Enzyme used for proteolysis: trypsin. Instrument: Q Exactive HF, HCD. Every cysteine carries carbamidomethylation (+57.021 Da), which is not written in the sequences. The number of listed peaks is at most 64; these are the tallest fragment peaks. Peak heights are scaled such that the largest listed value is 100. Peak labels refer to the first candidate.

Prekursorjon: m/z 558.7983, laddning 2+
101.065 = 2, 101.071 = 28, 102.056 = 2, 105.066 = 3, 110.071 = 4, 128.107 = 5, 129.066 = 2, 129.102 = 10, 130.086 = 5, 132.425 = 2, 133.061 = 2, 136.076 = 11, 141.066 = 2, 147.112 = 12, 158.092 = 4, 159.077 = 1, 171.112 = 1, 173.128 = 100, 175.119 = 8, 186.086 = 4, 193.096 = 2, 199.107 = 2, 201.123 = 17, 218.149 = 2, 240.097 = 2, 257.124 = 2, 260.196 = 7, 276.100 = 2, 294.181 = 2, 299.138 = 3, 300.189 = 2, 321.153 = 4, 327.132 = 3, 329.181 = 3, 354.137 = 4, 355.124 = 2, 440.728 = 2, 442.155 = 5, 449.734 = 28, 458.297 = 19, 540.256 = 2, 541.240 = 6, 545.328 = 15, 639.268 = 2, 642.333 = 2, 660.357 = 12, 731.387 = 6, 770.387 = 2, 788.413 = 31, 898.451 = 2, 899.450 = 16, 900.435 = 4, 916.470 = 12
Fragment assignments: y1 147.112, y2 260.196, y4 458.297, y5 545.328, y6 660.357, y7 731.387, y8 788.413, y9 916.470, b2 201.123, b3 329.181, y1-H2O 129.102, y1-NH3 130.086, y9-NH3 899.450, y9-H2O++ 449.734, a2 173.128, internal GA 129.066, internal QG-CO 158.092, internal PT-CO 171.112, internal QG 186.086, internal PT 199.107, internal QGA 257.124, Imm-Q 101.071
Best hit: SIQGADSPTLK
Confidence: 0.99
Molecular formula: C47H81N13O18
Error: -0.2 ppm
Matched intensity: 78%
Cleavages seen: 8 of 10
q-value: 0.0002
Peptide ends: one end was not made by the enzyme